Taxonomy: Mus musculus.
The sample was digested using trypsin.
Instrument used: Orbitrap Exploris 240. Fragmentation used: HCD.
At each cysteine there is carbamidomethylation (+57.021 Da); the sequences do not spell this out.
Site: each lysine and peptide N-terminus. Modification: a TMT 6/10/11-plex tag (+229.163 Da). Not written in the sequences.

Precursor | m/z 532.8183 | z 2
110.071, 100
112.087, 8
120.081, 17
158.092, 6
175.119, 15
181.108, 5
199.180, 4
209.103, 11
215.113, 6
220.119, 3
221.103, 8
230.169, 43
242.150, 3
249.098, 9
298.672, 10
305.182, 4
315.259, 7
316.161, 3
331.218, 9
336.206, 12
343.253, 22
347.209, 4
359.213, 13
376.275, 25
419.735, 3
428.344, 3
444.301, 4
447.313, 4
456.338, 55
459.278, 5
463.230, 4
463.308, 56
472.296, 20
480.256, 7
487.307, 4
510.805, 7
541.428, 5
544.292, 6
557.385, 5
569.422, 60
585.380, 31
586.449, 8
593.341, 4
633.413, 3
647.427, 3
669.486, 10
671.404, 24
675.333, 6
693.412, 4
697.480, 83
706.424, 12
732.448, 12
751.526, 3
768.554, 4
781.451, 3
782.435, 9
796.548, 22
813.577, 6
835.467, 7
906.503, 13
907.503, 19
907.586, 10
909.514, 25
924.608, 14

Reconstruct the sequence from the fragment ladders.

Precursor m/z 532.8183 at 2+ works out to 1063.622 Da neutral mass.

From the C-terminus, the y series, with water plus one proton (19.018) as its origin:
y1 175.119: +156.101 = R
y? 480.256: +305.137 = unidentified residues
y? 593.341: +113.085 = L/I
y? 706.424: +113.083 = L/I
The whole peptide (MH+) lies 358.21 above the last y ion, matching E with the terminal +229.16

b series | from N-terminus | start H+ (1.007):
b1 359.213: +358.206 = E with the terminal +229.16
b2 472.296: +113.083 = L/I
b3 585.380: +113.084 = L/I
b4 732.448: +147.068 = F
End of the b ladder to MH+ - H2O: 314.17 = unidentified residues

b 732.448 plus y 175.119 differs from the neutral mass plus two protons by 158.07 = possibly A + S, or G + T (order not shown)

Putting the steps together: ELLF[158.07]R. This is not a full sequence. L = Leu or Ile.

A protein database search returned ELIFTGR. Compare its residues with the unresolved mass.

The gap of 158.07 is TG, calculated 158.069.
Calculated mass 1063.623 Da; observed 1063.622 Da.

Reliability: 0.95
Fragment ions: 112.087 R-NH3 immonium; 120.081 F immonium; 158.092 y1-NH3; 175.119 y1; 215.113 y2-NH3; 230.169 cleaved tag; 316.161 y3-NH3; 331.218 a1; 359.213 b1; 444.301 a2; 463.230 y4-NH3; 472.296 b2; 480.256 y4; 557.385 a3; 585.380 b3; 593.341 y5; 706.424 y6; 732.448 b4